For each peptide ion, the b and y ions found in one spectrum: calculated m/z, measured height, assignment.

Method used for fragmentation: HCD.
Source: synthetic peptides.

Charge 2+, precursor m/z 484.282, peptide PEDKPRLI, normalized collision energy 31
132.102,"3" = y(1)
227.103,"38" = b(2)
313.721,"3" = y(5)(2+)
342.130,"27" = b(3)
362.193,"5" = b(6)(2+)
371.235,"8" = y(6)(2+)
401.287,"3" = y(3)
435.756,"10" = y(7)(2+)
470.225,"7" = b(4)
498.340,"86" = y(4)
626.435,"67" = y(5)
741.462,"100" = y(6)
870.504,"87" = y(7)

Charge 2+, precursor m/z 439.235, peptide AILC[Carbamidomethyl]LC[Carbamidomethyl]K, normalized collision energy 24
147.113,"2" = y(1)
185.128,"29" = b(2)
298.213,"3" = b(3)
307.143,"7" = y(2)
347.175,"22" = y(5)(2+)
403.717,"3" = y(6)(2+)
420.228,"10" = y(3)
580.258,"30" = y(4)
693.342,"100" = y(5)
806.426,"2" = y(6)

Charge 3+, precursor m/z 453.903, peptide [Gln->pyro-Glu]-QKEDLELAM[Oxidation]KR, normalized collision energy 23
175.119,"8" = y(1)
225.628,"4" = y(3)(2+)
240.134,"42" = b(2)
261.147,"22" = y(4)(2+)
303.214,"8" = y(2)
317.689,"100" = y(5)(2+)
363.669,"7" = b(6)(2+)
369.177,"13" = b(3)
382.210,"16" = y(6)(2+)
420.211,"5" = b(7)(2+)
438.752,"40" = y(7)(2+)
450.249,"20" = y(3)
455.729,"2" = b(8)(2+)
484.204,"30" = b(4)
496.266,"29" = y(8)(2+)
521.286,"50" = y(4)
560.787,"59" = y(9)(2+)
597.288,"19" = b(5)
634.370,"22" = y(5)
726.330,"28" = b(6)
763.413,"4" = y(6)
839.415,"6" = b(7)
910.452,"1" = b(8)

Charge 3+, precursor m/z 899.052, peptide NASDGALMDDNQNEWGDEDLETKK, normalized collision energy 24
147.113,"5" = y(1)
186.087,"65" = b(2)
273.119,"8" = b(3)
275.208,"3" = y(2)
376.255,"7" = y(3)
388.146,"9" = b(4)
445.168,"5" = b(5)
505.298,"4" = y(4)
516.205,"13" = b(6)
517.754,"5" = y(9)(2+)
610.793,"12" = y(10)(2+)
618.382,"4" = y(5)
629.289,"9" = b(7)
732.336,"3" = y(12)(2+)
733.409,"4" = y(6)
760.329,"4" = b(8)
796.365,"1" = y(13)(2+)
853.387,"8" = y(14)(2+)
862.452,"5" = y(7)
910.900,"17" = y(15)(2+)
968.414,"36" = y(16)(2+)
977.479,"3" = y(8)
1033.934,"93" = y(17)(2+)
1090.476,"73" = y(18)(2+)
1125.995,"16" = y(19)(2+)
1154.505,"49" = y(20)(2+)
1212.019,"49" = y(21)(2+)
1220.579,"13" = y(10)
1255.535,"100" = y(22)(2+)
1291.053,"3" = y(23)(2+)
1349.622,"3" = y(11)
1463.665,"5" = y(12)

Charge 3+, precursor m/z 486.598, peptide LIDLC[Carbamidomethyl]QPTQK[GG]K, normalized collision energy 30
147.113,"10" = y(1)
227.175,"18" = b(2)
342.202,"21" = b(3)
358.208,"18" = y(5)(2+)
389.251,"17" = y(2)
455.286,"10" = b(4)
502.253,"13" = y(7)(2+)
517.309,"9" = y(3)
558.795,"4" = y(8)(2+)
615.317,"3" = b(5)
616.309,"9" = y(9)(2+)
618.357,"15" = y(4)
715.410,"100" = y(5)
843.468,"6" = y(6)
1003.499,"9" = y(7)

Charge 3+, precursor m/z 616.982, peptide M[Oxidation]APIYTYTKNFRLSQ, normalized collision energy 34
147.076,"51" = y(1)
219.080,"73" = b(2)
234.108,"13" = y(2)
316.133,"5" = b(3)
347.193,"3" = y(3)
429.217,"3" = b(4)
446.754,"13" = y(7)(2+)
497.277,"14" = y(8)(2+)
503.294,"16" = y(4)
578.809,"21" = y(9)(2+)
629.333,"44" = y(10)(2+)
650.362,"35" = y(5)
710.865,"88" = y(11)(2+)
764.405,"100" = y(6)
767.407,"31" = y(12)(2+)
808.419,"2" = b(13)(2+)
815.933,"81" = y(13)(2+)
851.452,"7" = y(14)(2+)
892.500,"50" = y(7)
993.548,"67" = y(8)
1156.611,"44" = y(9)
1257.659,"47" = y(10)
1420.722,"48" = y(11)
1533.806,"5" = y(12)

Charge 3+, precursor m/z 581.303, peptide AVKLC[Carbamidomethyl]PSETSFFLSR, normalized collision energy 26
171.113,"20" = b(2)
175.119,"12" = y(1)
261.655,"7" = y(4)(2+)
262.151,"20" = y(2)
299.208,"4" = b(3)
335.191,"13" = b(6)(2+)
375.235,"36" = y(3)
378.707,"12" = b(7)(2+)
412.292,"8" = b(4)
429.229,"9" = y(7)(2+)
443.229,"8" = b(8)(2+)
493.752,"10" = b(9)(2+)
522.303,"100" = y(4)
537.268,"3" = b(10)(2+)
572.323,"38" = b(5)
585.793,"23" = y(10)(2+)
610.803,"2" = b(11)(2+)
665.808,"4" = y(11)(2+)
669.375,"81" = b(6)
684.337,"1" = b(12)(2+)
740.879,"2" = b(13)(2+)
756.404,"80" = y(6)
786.398,"31" = y(13)(2+)
835.932,"2" = y(14)(2+)
857.452,"57" = y(7)
885.450,"21" = b(8)
986.498,"22" = b(9)
1073.530,"11" = b(10)
1170.579,"4" = y(10)
1220.598,"4" = b(11)

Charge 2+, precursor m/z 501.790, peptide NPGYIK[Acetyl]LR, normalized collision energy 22
175.119,"5" = y(1)
212.103,"19" = b(2)
269.124,"6" = b(3)
286.200,"3" = y(4)(2+)
288.203,"6" = y(2)
367.732,"1" = y(5)(2+)
396.242,"6" = y(6)(2+)
432.188,"9" = b(4)
444.769,"100" = y(7)(2+)
458.309,"32" = y(3)
545.272,"3" = b(5)
571.393,"38" = y(4)
734.456,"20" = y(5)
791.477,"29" = y(6)
888.530,"2" = y(7)

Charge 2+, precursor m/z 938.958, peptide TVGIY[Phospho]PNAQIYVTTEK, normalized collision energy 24
147.113,"2" = y(1)
201.123,"6" = b(2)
258.145,"15" = b(3)
276.155,"1" = y(2)
371.229,"12" = b(4)
377.203,"5" = y(3)
478.251,"18" = y(4)
577.319,"8" = y(5)
614.259,"38" = b(5)
632.333,"8" = y(11)(2+)
740.383,"15" = y(6)
753.847,"32" = y(12)(2+)
810.389,"14" = y(13)(2+)
825.354,"2" = b(7)
838.900,"91" = y(14)(2+)
853.467,"7" = y(7)
888.434,"6" = y(15)(2+)
896.391,"3" = b(8)
981.525,"8" = y(8)
1024.450,"2" = b(9)
1052.562,"4" = y(9)
1137.534,"5" = b(10)
1166.605,"4" = y(10)
1263.658,"100" = y(11)
1300.597,"3" = b(11)
1399.666,"3" = b(12)
1506.688,"26" = y(12)
1676.793,"3" = y(14)

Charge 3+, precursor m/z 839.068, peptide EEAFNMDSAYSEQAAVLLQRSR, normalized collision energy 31
175.119,"3" = y(1)
259.092,"25" = b(2)
262.151,"2" = y(2)
330.130,"18" = b(3)
386.743,"1" = y(6)(2+)
477.198,"2" = b(4)
507.314,"1" = y(9)(2+)
571.344,"7" = y(10)(2+)
591.241,"1" = b(5)
635.865,"4" = y(11)(2+)
679.381,"17" = y(12)(2+)
722.281,"1" = b(6)
760.913,"33" = y(13)(2+)
796.431,"24" = y(14)(2+)
839.947,"88" = y(15)(2+)
897.461,"100" = y(16)(2+)
962.981,"70" = y(17)(2+)
1020.002,"92" = y(18)(2+)
1093.537,"38" = y(19)(2+)
1129.055,"29" = y(20)(2+)
1193.576,"2" = y(21)(2+)